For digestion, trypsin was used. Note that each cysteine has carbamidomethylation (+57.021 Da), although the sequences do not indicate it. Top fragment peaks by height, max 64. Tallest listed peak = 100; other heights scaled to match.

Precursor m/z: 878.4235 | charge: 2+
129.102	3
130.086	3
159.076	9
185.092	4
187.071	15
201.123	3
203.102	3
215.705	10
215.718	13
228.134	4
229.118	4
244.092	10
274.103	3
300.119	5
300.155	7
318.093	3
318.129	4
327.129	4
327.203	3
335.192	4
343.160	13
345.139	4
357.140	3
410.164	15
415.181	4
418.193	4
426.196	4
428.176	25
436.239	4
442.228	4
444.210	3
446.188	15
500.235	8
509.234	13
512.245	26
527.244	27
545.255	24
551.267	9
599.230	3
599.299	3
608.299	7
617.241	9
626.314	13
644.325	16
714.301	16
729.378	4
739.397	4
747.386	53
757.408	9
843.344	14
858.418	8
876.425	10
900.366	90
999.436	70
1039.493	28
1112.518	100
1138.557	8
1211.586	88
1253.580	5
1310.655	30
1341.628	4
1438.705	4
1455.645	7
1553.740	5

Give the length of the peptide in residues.
Residue count: 17.

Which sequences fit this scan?
TTDGAVVIVGESDSYSR
Estimated probability: 99%

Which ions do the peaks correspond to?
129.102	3 ?
130.086	3 ?
159.076	9 internal GE-28
185.092	4 b2-18
187.071	15 internal GE
201.123	3 ?
203.102	3 b2
215.705	10 ?
215.718	13 ?
228.134	4 internal GAV
229.118	4 ?
244.092	10 internal DGA
274.103	3 internal TDG
300.119	5 b3-18
300.155	7 ?
318.093	3 ?
318.129	4 b3
327.129	4 ?
327.203	3 internal GAVV
335.192	4 ?
343.160	13 internal DGAV
345.139	4 internal TDGA
357.140	3 b4-18
410.164	15 ?
415.181	4 ?
418.193	4 a5
426.196	4 ?
428.176	25 b5-18
436.239	4 ?
442.228	4 ?
444.210	3 ?
446.188	15 b5
500.235	8 ?
509.234	13 ?
512.245	26 y4
527.244	27 b6-18
545.255	24 b6
551.267	9 ?
599.230	3 ?
599.299	3 ?
608.299	7 ?
617.241	9 ?
626.314	13 b7-18
644.325	16 b7
714.301	16 y6
729.378	4 ?
739.397	4 b8-18
747.386	53 ?
757.408	9 b8
843.344	14 y7
858.418	8 ?
876.425	10 ?
900.366	90 y8
999.436	70 y9
1039.493	28 ?
1112.518	100 y10
1138.557	8 ?
1211.586	88 y11
1253.580	5 ?
1310.655	30 y12
1341.628	4 ?
1438.705	4 y14
1455.645	7 ?
1553.740	5 y15

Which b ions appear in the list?
b2, b3, b5, b6, b7 and b8.